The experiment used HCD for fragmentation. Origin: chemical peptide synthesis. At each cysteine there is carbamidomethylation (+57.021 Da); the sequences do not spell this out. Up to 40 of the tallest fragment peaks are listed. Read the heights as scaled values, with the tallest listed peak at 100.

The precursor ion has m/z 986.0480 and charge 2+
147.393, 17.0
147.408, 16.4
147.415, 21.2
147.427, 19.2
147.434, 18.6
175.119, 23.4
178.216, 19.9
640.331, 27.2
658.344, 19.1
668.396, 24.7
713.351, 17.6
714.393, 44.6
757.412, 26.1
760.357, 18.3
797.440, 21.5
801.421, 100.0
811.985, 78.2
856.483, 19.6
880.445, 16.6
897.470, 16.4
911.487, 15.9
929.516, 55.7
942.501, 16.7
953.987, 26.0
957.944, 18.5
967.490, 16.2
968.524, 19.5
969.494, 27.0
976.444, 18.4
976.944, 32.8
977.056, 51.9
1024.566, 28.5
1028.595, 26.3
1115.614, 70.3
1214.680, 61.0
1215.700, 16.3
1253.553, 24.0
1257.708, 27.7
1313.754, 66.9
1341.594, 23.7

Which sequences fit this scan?
1. SSSSPLVVVSVKSPNQSLR (99%)

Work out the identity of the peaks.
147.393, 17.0 [none]
147.408, 16.4 [none]
147.415, 21.2 [none]
147.427, 19.2 [none]
147.434, 18.6 [none]
175.119, 23.4 [y1]
178.216, 19.9 [none]
640.331, 27.2 [b7-H2O]
658.344, 19.1 [b7]
668.396, 24.7 [none]
713.351, 17.6 [none]
714.393, 44.6 [y6]
757.412, 26.1 [b8]
760.357, 18.3 [none]
797.440, 21.5 [none]
801.421, 100.0 [y7]
811.985, 78.2 [y15 2+]
856.483, 19.6 [b9]
880.445, 16.6 [none]
897.470, 16.4 [none]
911.487, 15.9 [none]
929.516, 55.7 [y8]
942.501, 16.7 [none]
953.987, 26.0 [none]
957.944, 18.5 [none]
967.490, 16.2 [none]
968.524, 19.5 [none]
969.494, 27.0 [none]
976.444, 18.4 [none]
976.944, 32.8 [none]
977.056, 51.9 [p-H2O 2+]
1024.566, 28.5 [b11-H2O]
1028.595, 26.3 [y9]
1115.614, 70.3 [y10]
1214.680, 61.0 [y11]
1215.700, 16.3 [none]
1253.553, 24.0 [none]
1257.708, 27.7 [b13]
1313.754, 66.9 [y12]
1341.594, 23.7 [none]

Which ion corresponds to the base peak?
m/z 801.421 is due to y7, that is, the last 7 residues (SPNQSLR), charge 1+.